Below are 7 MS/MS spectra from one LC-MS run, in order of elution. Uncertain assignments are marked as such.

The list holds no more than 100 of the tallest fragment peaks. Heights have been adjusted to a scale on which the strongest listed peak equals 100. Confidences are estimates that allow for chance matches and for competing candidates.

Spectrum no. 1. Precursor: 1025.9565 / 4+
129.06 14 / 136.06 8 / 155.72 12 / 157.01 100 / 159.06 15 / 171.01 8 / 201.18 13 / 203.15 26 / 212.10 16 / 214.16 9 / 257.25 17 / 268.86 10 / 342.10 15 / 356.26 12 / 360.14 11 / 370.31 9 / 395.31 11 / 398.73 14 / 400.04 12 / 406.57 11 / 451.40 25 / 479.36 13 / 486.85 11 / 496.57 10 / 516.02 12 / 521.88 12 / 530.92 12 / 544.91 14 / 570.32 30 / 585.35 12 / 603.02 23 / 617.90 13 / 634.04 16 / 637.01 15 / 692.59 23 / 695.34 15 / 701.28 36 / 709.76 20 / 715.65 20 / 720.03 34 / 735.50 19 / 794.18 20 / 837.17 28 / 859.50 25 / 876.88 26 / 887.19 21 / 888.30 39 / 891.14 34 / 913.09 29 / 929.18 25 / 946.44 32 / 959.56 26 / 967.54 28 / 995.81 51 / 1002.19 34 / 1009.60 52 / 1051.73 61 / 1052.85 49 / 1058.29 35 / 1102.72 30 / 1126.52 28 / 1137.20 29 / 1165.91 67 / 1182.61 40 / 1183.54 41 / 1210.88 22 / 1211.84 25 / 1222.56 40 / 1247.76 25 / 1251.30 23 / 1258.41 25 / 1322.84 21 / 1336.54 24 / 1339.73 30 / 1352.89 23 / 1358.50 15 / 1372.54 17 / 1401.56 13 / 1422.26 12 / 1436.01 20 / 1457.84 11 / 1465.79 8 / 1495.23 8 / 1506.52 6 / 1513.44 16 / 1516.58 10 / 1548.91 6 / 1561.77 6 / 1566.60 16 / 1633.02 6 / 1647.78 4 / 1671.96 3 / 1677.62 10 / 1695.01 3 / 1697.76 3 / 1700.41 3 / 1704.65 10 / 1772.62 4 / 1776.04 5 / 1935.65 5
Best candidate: VGAKGPQQDSDSDDGEALGGNPMVAGFQ[+0.9840]DDVDIEDQTHGK (confidence 0.15); else VGAKGPQQDSDSDDGEALGGNPMVAGFQDDVDIEDQTHGK via the M+1 peak (confidence 0.10); else VGAKGPQQDSDSDDGEALGGNPMVAGFQDDVDIEDQ[+0.9840]THGK (confidence 0.05)
Annotated peaks under the best match: [(129.06, "a2 or y1-H2O"), (157.01, "b2"), (171.01, "y3^2"), (356.26, "b4"), (395.31, "b5-H2O"), (521.88, "y9^2"), (570.32, "y5"), (701.28, "b14^2"), (794.18, "b16^2"), (888.30, "y16^2"), (1165.91, "y22^2"), (1222.56, "y23^2"), (1258.41, "y24^2"), (1322.84, "y25^2"), (1647.78, "y14"), (1704.65, "y15"), (1776.04, "y16")]

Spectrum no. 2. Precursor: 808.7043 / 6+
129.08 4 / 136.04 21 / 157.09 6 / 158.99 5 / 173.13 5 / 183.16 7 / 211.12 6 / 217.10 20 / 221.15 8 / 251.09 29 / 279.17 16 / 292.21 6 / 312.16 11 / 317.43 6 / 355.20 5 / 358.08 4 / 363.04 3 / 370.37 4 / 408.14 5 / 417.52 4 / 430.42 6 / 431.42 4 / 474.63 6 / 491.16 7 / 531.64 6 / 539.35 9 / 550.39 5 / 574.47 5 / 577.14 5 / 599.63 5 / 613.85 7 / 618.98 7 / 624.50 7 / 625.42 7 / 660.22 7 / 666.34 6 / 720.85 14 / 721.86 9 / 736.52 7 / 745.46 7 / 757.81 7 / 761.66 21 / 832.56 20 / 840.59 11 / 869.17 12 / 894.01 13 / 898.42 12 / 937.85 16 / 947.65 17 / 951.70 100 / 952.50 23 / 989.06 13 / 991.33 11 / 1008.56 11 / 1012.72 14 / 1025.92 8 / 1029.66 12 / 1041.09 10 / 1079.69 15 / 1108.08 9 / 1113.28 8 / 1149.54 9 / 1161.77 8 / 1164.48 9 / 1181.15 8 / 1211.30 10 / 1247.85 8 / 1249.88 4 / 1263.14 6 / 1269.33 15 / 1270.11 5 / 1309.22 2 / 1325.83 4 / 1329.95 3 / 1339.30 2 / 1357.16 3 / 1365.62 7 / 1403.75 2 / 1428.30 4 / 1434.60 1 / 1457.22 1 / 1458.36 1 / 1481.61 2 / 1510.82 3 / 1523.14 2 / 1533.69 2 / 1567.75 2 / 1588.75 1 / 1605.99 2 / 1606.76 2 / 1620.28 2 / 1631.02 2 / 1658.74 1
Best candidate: DYETYQPFPNSTRNYDESFFEDQVHHRPPASEYTMHLGLK via the M+1 peak (confidence 0.85)
Modifications: none; Calculated mass: 4845.1830 Da; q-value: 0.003
Annotated peaks: [(129.08, "y1-H2O"), (136.04, "immonium Y"), (251.09, "a2"), (279.17, "b2"), (408.14, "b3"), (430.42, "y4"), (491.16, "b4-H2O"), (550.39, "y5-NH3"), (625.42, "y11^2"), (869.17, "y15^2"), (937.85, "y16^2"), (1428.30, "y24^2")]

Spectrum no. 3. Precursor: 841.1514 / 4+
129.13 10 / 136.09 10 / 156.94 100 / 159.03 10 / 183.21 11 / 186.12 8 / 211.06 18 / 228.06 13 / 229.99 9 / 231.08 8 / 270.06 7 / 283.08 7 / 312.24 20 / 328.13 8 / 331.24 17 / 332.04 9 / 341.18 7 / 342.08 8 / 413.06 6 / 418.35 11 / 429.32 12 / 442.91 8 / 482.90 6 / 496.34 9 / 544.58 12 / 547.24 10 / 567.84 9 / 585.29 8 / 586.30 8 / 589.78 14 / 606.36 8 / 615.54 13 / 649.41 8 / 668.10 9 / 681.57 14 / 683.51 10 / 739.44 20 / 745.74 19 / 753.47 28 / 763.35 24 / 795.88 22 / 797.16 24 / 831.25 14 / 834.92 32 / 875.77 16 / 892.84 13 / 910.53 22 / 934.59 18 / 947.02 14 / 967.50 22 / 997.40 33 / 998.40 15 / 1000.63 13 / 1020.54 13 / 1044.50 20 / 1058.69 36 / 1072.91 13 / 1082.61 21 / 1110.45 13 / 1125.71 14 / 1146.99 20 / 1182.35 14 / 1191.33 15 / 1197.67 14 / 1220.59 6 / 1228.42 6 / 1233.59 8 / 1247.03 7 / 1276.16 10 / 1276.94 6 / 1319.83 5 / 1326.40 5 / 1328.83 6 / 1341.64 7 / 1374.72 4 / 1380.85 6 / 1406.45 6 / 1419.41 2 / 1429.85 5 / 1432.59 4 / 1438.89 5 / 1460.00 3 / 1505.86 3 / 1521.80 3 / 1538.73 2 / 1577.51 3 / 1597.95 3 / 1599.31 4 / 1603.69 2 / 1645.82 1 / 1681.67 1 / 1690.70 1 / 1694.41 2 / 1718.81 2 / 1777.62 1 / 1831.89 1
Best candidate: EQQLHKDLWPMVSPEDTQSLSFSEESPSK via the M+2 peak (confidence 0.98)
Modifications: none; Calculated mass: 3358.5664 Da; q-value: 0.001
Annotated peaks: [(129.13, "y1-H2O"), (159.03, "immonium W"), (229.99, "a2"), (331.24, "y3"), (418.35, "y4"), (547.24, "y5"), (589.78, "b9^2"), (753.47, "b12^2"), (763.35, "y7"), (797.16, "b13^2"), (910.53, "y8"), (967.50, "b16^2"), (997.40, "y9"), (998.40, "y9 iso1"), (1110.45, "y10"), (1125.71, "b19^2"), (1182.35, "b20^2"), (1197.67, "y11"), (1505.86, "b12")]

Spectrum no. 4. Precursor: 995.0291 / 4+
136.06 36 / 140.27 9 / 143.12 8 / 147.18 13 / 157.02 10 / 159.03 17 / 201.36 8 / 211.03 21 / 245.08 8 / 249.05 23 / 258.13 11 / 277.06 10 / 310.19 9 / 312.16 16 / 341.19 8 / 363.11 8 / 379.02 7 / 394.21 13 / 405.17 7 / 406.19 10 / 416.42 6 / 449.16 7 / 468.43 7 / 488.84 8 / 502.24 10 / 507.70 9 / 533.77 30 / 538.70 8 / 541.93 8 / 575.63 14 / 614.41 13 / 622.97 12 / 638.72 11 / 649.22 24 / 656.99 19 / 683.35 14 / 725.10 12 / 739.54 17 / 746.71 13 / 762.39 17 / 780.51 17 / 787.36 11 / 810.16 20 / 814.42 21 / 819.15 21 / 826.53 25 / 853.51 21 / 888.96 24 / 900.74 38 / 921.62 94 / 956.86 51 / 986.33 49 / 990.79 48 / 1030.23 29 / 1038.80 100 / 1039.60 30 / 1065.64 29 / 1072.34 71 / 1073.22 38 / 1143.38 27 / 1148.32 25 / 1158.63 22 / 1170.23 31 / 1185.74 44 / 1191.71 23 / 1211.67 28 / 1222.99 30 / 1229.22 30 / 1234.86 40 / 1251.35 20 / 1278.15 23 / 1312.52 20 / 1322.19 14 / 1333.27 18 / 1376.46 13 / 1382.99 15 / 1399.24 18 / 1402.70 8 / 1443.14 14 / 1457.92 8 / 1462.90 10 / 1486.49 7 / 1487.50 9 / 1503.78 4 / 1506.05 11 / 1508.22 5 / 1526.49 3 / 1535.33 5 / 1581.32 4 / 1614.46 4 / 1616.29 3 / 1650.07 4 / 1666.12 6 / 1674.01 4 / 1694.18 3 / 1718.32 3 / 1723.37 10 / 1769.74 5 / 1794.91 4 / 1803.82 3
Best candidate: YIQQTKPLTLERTINLYPLTN[+0.9840]YTFGTKEPLYEK (confidence 0.65); else YIQQTKPLTLERTIN[+0.9840]LYPLTNYTFGTKEPLYEK (confidence 0.10); else YIQQTKPLTLERTINLYPLTNYTFGTKEPLYEK via the M+1 peak (confidence 0.10)
Annotated peaks under the best match: [(136.06, "immonium Y"), (147.18, "y1"), (249.05, "a2"), (258.13, "y2-H2O"), (277.06, "b2"), (405.17, "b3"), (638.72, "b16^3"), (649.22, "y5"), (656.99, "y11^2"), (762.39, "b6"), (900.74, "b15^2"), (956.86, "b16^2"), (990.79, "prec-H2O^4"), (1038.80, "b17^2"), (1158.63, "a10"), (1191.71, "y30^3"), (1211.67, "y10"), (1234.86, "b31^3"), (1312.52, "y11"), (1333.27, "b22^2"), (1723.37, "y29^2"), (1769.74, "b30^2")]

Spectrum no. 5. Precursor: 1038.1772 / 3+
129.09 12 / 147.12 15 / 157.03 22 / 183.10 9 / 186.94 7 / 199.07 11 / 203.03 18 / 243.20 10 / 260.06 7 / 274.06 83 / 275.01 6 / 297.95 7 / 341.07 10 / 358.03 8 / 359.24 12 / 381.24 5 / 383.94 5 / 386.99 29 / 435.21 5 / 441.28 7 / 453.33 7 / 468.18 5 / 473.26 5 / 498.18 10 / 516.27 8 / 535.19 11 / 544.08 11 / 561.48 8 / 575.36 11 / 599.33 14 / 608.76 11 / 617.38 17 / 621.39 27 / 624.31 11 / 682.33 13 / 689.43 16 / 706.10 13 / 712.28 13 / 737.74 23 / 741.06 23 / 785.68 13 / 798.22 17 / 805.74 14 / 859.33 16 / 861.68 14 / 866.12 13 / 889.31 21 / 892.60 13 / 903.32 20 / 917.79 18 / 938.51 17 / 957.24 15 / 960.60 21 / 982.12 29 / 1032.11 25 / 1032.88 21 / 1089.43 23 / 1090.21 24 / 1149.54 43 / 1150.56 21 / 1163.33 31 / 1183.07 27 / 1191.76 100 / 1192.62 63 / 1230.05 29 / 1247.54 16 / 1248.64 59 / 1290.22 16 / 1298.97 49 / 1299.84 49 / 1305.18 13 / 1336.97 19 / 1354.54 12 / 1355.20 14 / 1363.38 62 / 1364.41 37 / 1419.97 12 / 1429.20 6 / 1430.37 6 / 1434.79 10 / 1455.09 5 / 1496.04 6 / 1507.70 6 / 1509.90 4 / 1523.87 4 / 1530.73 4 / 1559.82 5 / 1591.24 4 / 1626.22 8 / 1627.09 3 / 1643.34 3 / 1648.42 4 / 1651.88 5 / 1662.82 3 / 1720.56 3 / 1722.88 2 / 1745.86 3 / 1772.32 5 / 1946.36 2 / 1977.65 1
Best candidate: SDALETLGFLNHYQMKNPN[+0.9840]GPYPYTLK (confidence 0.60); else SDALETLGFLNHYQMKN[+0.9840]PNGPYPYTLK (confidence 0.25)
Too few site-determining ions to place the modification firmly.
Annotated peaks under the best match: [(129.09, "y1-H2O"), (147.12, "y1"), (203.03, "b2"), (243.20, "y2-NH3"), (260.06, "y2"), (274.06, "b3"), (441.28, "y7^2"), (498.18, "b5-H2O"), (516.27, "b5"), (599.33, "b6-H2O"), (617.38, "b6 or b16^3"), (621.39, "y5"), (689.43, "y17^3"), (712.28, "b7-H2O"), (938.51, "y8"), (982.12, "b17^2"), (1032.11, "prec-H2O^3"), (1090.21, "y18^2"), (1150.56, "y10"), (1163.33, "y19^2"), (1183.07, "y20-H2O^2"), (1191.76, "y20^2"), (1247.54, "y11-NH3"), (1248.64, "y21^2"), (1290.22, "y22-H2O^2"), (1298.97, "y22^2"), (1363.38, "y23^2"), (1523.87, "y13"), (1651.88, "y14")]

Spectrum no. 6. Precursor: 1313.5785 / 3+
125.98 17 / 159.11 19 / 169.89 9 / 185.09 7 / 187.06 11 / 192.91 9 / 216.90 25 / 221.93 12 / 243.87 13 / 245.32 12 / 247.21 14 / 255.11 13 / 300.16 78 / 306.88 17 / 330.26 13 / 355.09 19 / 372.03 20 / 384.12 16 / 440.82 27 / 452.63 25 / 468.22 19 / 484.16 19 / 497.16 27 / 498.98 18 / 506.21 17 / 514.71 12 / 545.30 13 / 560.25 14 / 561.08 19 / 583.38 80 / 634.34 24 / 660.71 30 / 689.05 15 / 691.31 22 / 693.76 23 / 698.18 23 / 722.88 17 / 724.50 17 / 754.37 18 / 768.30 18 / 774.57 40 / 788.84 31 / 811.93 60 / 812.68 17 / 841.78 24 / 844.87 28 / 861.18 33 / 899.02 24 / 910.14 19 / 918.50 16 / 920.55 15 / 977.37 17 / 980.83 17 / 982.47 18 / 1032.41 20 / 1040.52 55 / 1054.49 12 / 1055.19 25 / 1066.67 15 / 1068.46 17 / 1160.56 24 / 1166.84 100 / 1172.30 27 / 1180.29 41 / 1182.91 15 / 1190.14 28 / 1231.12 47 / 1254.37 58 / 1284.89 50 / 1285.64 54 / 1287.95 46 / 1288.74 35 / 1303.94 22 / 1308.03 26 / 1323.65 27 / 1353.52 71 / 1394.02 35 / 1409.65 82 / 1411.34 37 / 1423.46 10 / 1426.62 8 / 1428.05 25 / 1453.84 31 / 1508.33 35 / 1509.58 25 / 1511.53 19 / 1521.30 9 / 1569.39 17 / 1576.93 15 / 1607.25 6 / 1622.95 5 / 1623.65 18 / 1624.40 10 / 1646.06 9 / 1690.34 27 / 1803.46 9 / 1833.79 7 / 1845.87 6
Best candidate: GELMENDQDAMEYSSEEEEVDLQTALTGYQTKQR via the M+1 peak (confidence 0.85)
Modifications: none; Calculated mass: 3936.7153 Da; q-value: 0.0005
Annotated peaks: [(159.11, "a2"), (187.06, "b2"), (300.16, "b3"), (440.82, "y7^2"), (560.25, "b5"), (583.38, "y10^2"), (811.93, "y14^2"), (1032.41, "b9"), (1055.19, "y18^2"), (1287.95, "y22^2"), (1453.84, "y25^2"), (1511.53, "y26^2"), (1622.95, "y14"), (1833.79, "y16-NH3")]

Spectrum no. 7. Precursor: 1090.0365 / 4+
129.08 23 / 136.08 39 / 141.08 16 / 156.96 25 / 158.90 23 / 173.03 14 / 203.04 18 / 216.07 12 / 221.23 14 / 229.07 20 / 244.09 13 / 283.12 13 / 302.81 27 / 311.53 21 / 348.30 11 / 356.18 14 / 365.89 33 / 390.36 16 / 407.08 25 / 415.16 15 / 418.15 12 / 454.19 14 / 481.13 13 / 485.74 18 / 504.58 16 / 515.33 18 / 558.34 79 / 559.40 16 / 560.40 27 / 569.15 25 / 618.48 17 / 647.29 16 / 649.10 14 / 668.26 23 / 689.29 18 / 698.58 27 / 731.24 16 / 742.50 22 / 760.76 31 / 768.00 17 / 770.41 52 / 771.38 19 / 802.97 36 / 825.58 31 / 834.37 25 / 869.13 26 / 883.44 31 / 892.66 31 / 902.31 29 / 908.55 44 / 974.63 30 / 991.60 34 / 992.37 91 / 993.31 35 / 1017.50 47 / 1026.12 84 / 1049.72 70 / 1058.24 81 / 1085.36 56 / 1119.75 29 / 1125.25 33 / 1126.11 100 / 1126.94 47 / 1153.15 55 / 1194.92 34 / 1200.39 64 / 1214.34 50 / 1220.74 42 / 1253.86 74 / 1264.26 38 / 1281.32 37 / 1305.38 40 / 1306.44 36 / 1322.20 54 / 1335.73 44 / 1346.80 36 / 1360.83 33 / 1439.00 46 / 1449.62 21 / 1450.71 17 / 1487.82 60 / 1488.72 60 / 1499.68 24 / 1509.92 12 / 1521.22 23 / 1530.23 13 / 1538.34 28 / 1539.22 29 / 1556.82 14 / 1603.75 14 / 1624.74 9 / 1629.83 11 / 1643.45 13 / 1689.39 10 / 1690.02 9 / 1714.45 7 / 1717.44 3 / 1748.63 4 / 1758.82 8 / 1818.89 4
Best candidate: TTYNSSSQITQATPYATTQ[+0.9840]ILHSNSIHELAVDLPDPQWK (confidence 0.45); else TTYNSSSQITQATPYATTQILHSN[+0.9840]SIHELAVDLPDPQWK (confidence 0.25); else TTYN[+0.9840]SSSQITQATPYATTQILHSNSIHELAVDLPDPQWK (confidence 0.05)
Too few site-determining ions to place the modification firmly.
Annotated peaks under the best match: [(129.08, "y1-H2O"), (136.08, "immonium Y"), (158.90, "immonium W"), (203.04, "b2"), (348.30, "b3-H2O"), (558.34, "y4"), (559.40, "y4 iso1"), (770.41, "y6"), (771.38, "y6 iso1"), (883.44, "y7"), (992.37, "y26^3"), (1026.12, "y27^3"), (1049.72, "y28^3"), (1126.11, "y30^3"), (1322.20, "y23^2"), (1439.00, "y25^2"), (1487.82, "y26^2"), (1538.34, "y27^2"), (1539.22, "b28^2")]

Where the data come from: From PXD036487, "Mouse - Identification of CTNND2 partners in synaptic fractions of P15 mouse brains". Sample organism: Mus musculus. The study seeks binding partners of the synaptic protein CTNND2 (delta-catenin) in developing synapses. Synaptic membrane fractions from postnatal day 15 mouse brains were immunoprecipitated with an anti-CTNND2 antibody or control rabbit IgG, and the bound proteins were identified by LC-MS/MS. Digestion enzyme: trypsin. Instrument: Orbitrap Fusion (fragmentation by HCD). The fragment scans are low resolution (about ±0.5 m/z).